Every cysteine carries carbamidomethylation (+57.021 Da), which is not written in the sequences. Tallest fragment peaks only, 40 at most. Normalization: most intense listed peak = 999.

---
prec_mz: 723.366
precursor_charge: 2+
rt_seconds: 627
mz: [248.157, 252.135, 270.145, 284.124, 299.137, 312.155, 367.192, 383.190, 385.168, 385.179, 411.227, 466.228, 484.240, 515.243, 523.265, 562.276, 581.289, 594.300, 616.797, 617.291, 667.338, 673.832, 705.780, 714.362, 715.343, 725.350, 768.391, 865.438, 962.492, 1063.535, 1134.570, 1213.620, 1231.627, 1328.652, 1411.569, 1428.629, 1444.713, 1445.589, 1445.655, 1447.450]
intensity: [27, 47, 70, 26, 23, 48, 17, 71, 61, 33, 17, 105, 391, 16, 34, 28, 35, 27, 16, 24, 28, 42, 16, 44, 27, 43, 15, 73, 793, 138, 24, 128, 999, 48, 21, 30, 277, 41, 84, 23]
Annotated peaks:
y2	248.16
int PAT-18	252.14
int PAT	270.15
int DPA	284.12
b3	312.16
b4	383.19
int DPAT	385.17
y3	411.23
b5-18	466.23
b5	484.24
y10-18^2+	523.27
b6	581.29
y6	667.34
y13^2+	673.83
prec-18^2+	714.36
y7	768.39
y8	865.44
y9	962.49
y10	1063.54
y11	1134.57
y12-18	1213.62
y12	1231.63
y13-18	1328.65
Suggested sequence: VDPATPPTGQAYTK, very high
Molecular formula: C64H100N16O22 | Calculated mass: 1444.7198 Da | Measured neutral mass: 1444.717 Da | Termini: one end was not made by the enzyme | Residues the ladder does not order: G9-A11, T13-K14

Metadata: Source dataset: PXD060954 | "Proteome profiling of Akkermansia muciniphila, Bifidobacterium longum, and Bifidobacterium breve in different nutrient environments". Sample organism: Akkermansia muciniphila ATCC BAA-835. The sample: strain: ATCC BAA-835; treatment: monoculture; medium: BHI base medium; material: cell pellet; time: 24 h. Protein cleavage by trypsin. MS/MS acquired on timsTOF Pro.